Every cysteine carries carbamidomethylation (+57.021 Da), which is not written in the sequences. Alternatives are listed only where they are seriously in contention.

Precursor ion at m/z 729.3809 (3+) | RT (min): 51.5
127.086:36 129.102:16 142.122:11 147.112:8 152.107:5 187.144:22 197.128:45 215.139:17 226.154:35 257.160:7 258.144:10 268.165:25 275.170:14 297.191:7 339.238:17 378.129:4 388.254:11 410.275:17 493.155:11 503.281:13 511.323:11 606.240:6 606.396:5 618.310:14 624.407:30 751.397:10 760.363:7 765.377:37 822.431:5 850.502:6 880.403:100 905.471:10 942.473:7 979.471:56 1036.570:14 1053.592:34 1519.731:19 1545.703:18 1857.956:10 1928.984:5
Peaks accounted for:
147.112	y1
275.170	y2
388.254	y3
503.281	y4
618.310	y5
765.377	y6
880.403	y7
979.471	y8
215.139	b2
511.323	b5
624.407	b6
850.502	b8
1036.570	b10
129.102	y1-18
257.160	y2-18
258.144	y2-17
1545.703	y13-17
942.473	y16-17^2
197.128	b2-18
268.165	b3-18
606.396	b6-18
187.144	a2
226.154	int(PK)
297.191	int(APK)
339.238	int(PKI)
378.129	int(DFD)
410.275	int(APKI)
493.155	int(DFDD)
Best hit: LTAPKIPEGEK[Carbamyl]VDFDDIQK (prob. 90%)
Formula: C97H156N24O33
Calculated monoisotopic mass: 2185.1267 Da
Precursor error: -2.6 ppm
Share of listed intensity explained: 78%
Backbone bonds with an ion: 13 of 18
From protein: Troponin T, fast skeletal muscle (Tnnt3, Q9QZ47)
Residues: 57-75
Observed mass: 2185.121 Da

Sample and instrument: Material from Mus musculus was analysed. The study asks how reduced PABPN1 levels cause muscle wasting by comparing proteome and acetylome of mouse muscles expressing shRNA against PABPN1 with control muscles. Acetylated peptides were enriched with anti-acetyl-lysine beads and analysed alongside total proteomes. Sample conditions: genotype: PABPN1 knockdown (shRNA); extract: acetyl-lysine peptide enrichment. The enzyme used for digestion was trypsin. The instrument was Q Exactive.